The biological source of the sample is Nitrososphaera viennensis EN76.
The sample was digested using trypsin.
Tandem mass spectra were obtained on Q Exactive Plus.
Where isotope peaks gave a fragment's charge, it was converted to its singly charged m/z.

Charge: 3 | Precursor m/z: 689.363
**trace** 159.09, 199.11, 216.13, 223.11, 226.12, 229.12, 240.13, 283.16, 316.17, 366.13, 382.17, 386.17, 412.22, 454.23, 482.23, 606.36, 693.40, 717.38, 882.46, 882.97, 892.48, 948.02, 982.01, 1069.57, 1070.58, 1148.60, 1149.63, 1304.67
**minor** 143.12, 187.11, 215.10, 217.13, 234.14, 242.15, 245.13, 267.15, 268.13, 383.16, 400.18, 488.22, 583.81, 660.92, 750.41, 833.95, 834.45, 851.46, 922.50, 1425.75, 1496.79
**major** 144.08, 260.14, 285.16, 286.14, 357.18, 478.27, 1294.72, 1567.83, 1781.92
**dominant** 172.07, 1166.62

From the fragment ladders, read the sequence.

The 3+ precursor at m/z 689.363 corresponds to a neutral mass of 2065.067 Da.

y series, C-terminal residue first, counted from water plus a proton (19.018):
y2 234.14: +215.12 = a gap (could be K + S, in either order)
y4 478.27: +244.13 = a gap (could be F + P, or L/I + M, in either order)
y5 606.36: +128.09 = K
y6 693.40: +87.04 = S
y7 750.41: +57.01 = G
y8 851.46: +101.05 = T
y9 922.50: +71.04 = A
y10 1069.57: +147.07 = F
y11 1166.62: +97.05 = P
y12 1294.72: +128.10 = K
y13 1425.75: +131.03 = M
y14 1496.79: +71.04 = A
y15 1567.83: +71.04 = A
y17 1781.92: +214.09 = a gap (could be D + V, in either order)
Subtract the last y ion from the whole peptide (MH+): 284.15 = a gap (could be Q + R, in either order)

b ions: N-terminus first, starting mass one proton (1.007):
b2 172.07: +171.06 = a gap (could be G + N, in either order)
b3 285.16: +113.09 = L/I
b4 400.18: +115.02 = D

Given the precursor mass, the b ion at 400.18 and the y ion at 1567.83 break bonds that are 99.07 apart: V

Partial sequence: [gap 171.06]LDVAAMKPFATGSK[gap 244.13][gap 215.12]. Mass does not tell L from I, so L stands for either.

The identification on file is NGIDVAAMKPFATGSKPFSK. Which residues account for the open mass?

NG accounts for the 171.06 gap (calc. 171.064).
PF accounts for the 244.13 gap (calc. 244.121).
SK accounts for the 215.12 gap (calc. 215.127).
Its calculated mass is 2065.067 Da, and the precursor gives 2065.067.

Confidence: 0.99
Matched peaks: a2 144.08; b2 172.07; internal DV-28 187.11; internal DV 215.10; y2-18 216.13; internal PF-28 217.13; internal ID 229.12; y2 234.14; internal VAA 242.15; internal PF 245.13; internal MK 260.14; b3-18 267.15; b3-17 268.13; b3 285.16; internal GID 286.14; internal PFA 316.17; internal DVAA 357.18; b4-18 382.17; b4-17 383.16; b4 400.18; y4 478.27; b5-17 482.23; y11^2 583.81; y5 606.36; y6 693.40; y7 750.41; y16^2 833.95; y16^2 isotope 834.45; y8 851.46; b9-18 882.46; y9 922.50; y18^2 948.02; y10 1069.57; y11-18 1148.60; y11 1166.62; y12 1294.72; y13 1425.75; y14 1496.79; y15 1567.83; y17 1781.92